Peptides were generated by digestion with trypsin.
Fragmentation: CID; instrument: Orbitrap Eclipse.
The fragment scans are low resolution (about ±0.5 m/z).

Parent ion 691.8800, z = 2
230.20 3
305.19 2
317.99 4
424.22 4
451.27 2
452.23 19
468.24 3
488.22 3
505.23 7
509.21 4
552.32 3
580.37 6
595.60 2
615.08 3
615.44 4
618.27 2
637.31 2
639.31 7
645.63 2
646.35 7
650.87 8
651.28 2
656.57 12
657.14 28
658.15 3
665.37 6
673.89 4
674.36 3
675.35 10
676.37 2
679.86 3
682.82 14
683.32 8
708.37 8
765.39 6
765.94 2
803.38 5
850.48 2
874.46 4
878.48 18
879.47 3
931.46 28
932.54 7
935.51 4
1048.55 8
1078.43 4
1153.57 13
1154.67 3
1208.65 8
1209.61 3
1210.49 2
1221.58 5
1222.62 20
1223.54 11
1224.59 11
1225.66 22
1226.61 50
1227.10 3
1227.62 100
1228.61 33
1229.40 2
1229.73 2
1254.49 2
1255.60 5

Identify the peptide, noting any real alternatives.
[TMTpro]-FGAQGIGLC[Carbamidomethyl]R [99%]

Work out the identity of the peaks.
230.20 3 ?
305.19 2 ?
317.99 4 ?
424.22 4 a1
451.27 2 ?
452.23 19 b1
468.24 3 ?
488.22 3 y4-NH3
505.23 7 y4
509.21 4 b2
552.32 3 a3
580.37 6 b3
595.60 2 ?
615.08 3 ?
615.44 4 ?
618.27 2 y5
637.31 2 ?
639.31 7 ?
645.63 2 ?
646.35 7 ?
650.87 8 ?
651.28 2 ?
656.57 12 ?
657.14 28 ?
658.15 3 ?
665.37 6 ?
673.89 4 ?
674.36 3 ?
675.35 10 y6
676.37 2 y6 isotope
679.86 3 ?
682.82 14 precursor-H2O++
683.32 8 ?
708.37 8 b4
765.39 6 b5
765.94 2 ?
803.38 5 y7
850.48 2 a6
874.46 4 y8
878.48 18 b6
879.47 3 b6 isotope
931.46 28 y9
932.54 7 y9 isotope
935.51 4 b7
1048.55 8 b8
1078.43 4 ?
1153.57 13 ?
1154.67 3 ?
1208.65 8 b9
1209.61 3 b9 isotope
1210.49 2 ?
1221.58 5 ?
1222.62 20 ?
1223.54 11 ?
1224.59 11 ?
1225.66 22 ?
1226.61 50 ?
1227.10 3 ?
1227.62 100 ?
1228.61 33 ?
1229.40 2 ?
1229.73 2 ?
1254.49 2 ?
1255.60 5 ?

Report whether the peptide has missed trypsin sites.
Missed cleavages: none.

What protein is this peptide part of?
Pyruvate, phosphate dikinase (KY5_2558, A0A291Q7S1), residues 580 to 589; the same sequence is also encoded elsewhere (other genes: 1).

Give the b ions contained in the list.
b1, b2, b3, b4, b5, b6, b7, b8 and b9.